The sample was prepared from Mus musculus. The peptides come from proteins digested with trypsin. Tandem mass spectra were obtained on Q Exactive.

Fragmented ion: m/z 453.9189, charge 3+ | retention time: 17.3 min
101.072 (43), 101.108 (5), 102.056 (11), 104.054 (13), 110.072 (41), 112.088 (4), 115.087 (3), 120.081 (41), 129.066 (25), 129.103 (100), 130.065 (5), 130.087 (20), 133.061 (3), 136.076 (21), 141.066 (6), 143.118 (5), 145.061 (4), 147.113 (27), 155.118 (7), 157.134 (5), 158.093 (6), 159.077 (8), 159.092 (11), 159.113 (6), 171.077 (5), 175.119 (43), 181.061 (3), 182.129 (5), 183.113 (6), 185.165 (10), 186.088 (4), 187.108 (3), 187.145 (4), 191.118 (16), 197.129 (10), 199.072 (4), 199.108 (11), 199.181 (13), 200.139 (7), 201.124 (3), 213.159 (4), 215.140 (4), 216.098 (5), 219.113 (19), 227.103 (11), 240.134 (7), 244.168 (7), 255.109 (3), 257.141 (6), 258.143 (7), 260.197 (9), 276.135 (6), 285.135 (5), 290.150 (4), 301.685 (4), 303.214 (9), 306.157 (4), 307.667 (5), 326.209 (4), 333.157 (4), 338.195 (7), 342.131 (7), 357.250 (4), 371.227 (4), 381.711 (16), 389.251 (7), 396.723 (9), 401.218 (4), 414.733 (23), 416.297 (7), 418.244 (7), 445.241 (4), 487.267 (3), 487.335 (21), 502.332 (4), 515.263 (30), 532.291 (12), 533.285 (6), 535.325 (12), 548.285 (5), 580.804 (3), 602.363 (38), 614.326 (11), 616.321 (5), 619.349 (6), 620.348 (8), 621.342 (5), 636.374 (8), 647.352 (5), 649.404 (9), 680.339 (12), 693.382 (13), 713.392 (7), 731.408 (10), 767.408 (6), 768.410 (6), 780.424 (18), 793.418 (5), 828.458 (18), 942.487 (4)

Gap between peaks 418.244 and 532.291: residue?
It works out to 114.047, which fits asparagine (N) (residue mass 114.043).

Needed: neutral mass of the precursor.
(m/z − 1.00728) × 3 = 1358.735 Da.

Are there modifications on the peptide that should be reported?
No, nothing to report.

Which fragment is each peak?
175.119 [y_1 +R]; 303.214 [y_2 +K]; 416.297 [y_3 +L]; 487.335 [y_4 +A]; 244.168 [y_4²⁺]; 602.363 [y_5 +D]; 301.685 [y_5²⁺]; 731.408 [y_6 +E]; 828.458 [y_7 +P]; 414.733 [y_7²⁺]; 580.804 [y_10²⁺ +FAN]; 616.321 [y_11²⁺ +A]; 200.139 [b_2 +KA]; 418.244 [b_4 +FA]; 532.291 [b_5 +N]; 158.093 [y_1-NH3]; 713.392 [y_6-H2O]; 182.129 [b_2-H2O]; 183.113 [b_2-NH3]; 401.218 [b_4-NH3]; 515.263 [b_5-NH3]; 101.108 [a_1]; 290.150 [AFA internal]; 333.157 [FAN internal]; 342.131 [PED internal]; 102.056 [E immonium]; 112.088 [R-NH3 immonium]; 120.081 [F immonium]

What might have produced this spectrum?
KAFANPEDALKR (99%)